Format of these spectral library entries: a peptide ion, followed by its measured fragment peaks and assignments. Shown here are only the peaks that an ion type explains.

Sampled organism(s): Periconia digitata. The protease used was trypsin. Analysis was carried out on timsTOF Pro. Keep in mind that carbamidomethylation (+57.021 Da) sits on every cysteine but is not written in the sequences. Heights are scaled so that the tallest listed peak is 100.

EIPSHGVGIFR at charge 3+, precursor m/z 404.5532
(435.273, 2)(y3) (436.737, 4)(y8^2+) (475.262, 4)(y4-NH3) (485.263, 11)(y9^2+)
(492.287, 15)(y4) (591.355, 24)(y5) (648.378, 100)(y6) (785.435, 40)(y7)
(854.465, 2)(y8-H2O) (872.459, 16)(y8)
Match confidence: 99%

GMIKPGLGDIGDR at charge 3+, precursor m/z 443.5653
(242.185, 2)(internal IK) (302.154, 3)(b3) (330.135, 6)(y3-NH3) (347.160, 16)(y3)
(440.208, 8)(internal PGLGD) (450.228, 14)(y9^2+) (460.245, 32)(y4) (558.240, 3)(y5-NH3)
(575.274, 13)(y5) (584.315, 6)(b6) (632.292, 57)(y6) (745.386, 9)(y7)
(754.420, 3)(b8) (784.391, 2)(y8-H2O) (802.396, 26)(y8) (869.450, 30)(b9)
(899.452, 100)(y9) (1027.529, 16)(y10) (1140.638, 12)(y11)
Match confidence: 99%

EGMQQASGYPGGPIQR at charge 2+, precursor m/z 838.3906
(418.171, 1)(a4) (446.168, 5)(b4) (513.313, 2)(y4) (556.209, 3)(b5-H2O)
(574.223, 5)(b5) (627.259, 4)(b6-H2O) (627.359, 2)(y6) (645.257, 2)(b6)
(714.276, 2)(b7-H2O) (724.407, 56)(y7) (732.296, 4)(b7) (829.385, 2)(p-H2O^2+)
(829.888, 15)(p-NH3^2+) (887.471, 4)(y8) (934.362, 2)(b9-H2O) (944.489, 8)(y9)
(952.386, 9)(b9) (1031.519, 12)(y10) (1102.558, 12)(y11) (1106.476, 1)(b11)
(1230.626, 6)(y12) (1675.769, 100)(p)
Match confidence: 99%